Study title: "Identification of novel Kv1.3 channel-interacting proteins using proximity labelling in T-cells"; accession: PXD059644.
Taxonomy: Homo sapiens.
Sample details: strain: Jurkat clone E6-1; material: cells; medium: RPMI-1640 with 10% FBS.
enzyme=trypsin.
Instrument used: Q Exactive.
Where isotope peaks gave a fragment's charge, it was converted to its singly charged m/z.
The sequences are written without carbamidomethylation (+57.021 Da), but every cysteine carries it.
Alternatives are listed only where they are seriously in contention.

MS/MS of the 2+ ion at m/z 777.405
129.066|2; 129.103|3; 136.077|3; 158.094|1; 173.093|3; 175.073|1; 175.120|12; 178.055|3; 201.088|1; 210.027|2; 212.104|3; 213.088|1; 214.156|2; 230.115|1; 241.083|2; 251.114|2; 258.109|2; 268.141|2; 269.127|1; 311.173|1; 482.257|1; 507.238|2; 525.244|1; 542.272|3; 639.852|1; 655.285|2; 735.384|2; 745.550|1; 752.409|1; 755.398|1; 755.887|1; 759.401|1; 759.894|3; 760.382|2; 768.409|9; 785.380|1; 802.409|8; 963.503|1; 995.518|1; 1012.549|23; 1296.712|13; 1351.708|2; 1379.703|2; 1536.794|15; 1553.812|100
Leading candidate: QEQRPLPNVSTER
Certainty: high
Next best: none
Modified residues: none; Chemical formula: C64H108N22O23; Calculated mass: 1552.7958 Da; Explained intensity: 76%; Bond coverage: 5 of 12; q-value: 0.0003; Protein: Uncharacterized protein C1orf198 (C1orf198, Q9H425); Position in protein: 250-262; Organism: Homo sapiens; Measured neutral mass: 1552.795 Da; Residues the ladder does not order: Q1-E2, Q3-R4, P5-L6, P7-N8, V9-E12
Identified fragments:
- precursor, 1553.812
- y9, 1012.549
- y11, 1296.712
- y1, 175.120
- precursor-H2O(2+), 768.409
- y7, 802.409
- b4, 542.272
- b12, 1379.703
- b6-NH3, 735.384
- b2-NH3, 241.083
- b2, 258.109
- a12, 1351.708
- b6, 752.409
- y11-H2O(2+), 639.852
- y7-NH3, 785.380
- y1-NH3, 158.094
- y9-NH3, 995.518
- internal PNV, 311.173
- b4-NH3, 525.244
- b8(2+), 482.257
- b8, 963.503
- a2, 230.115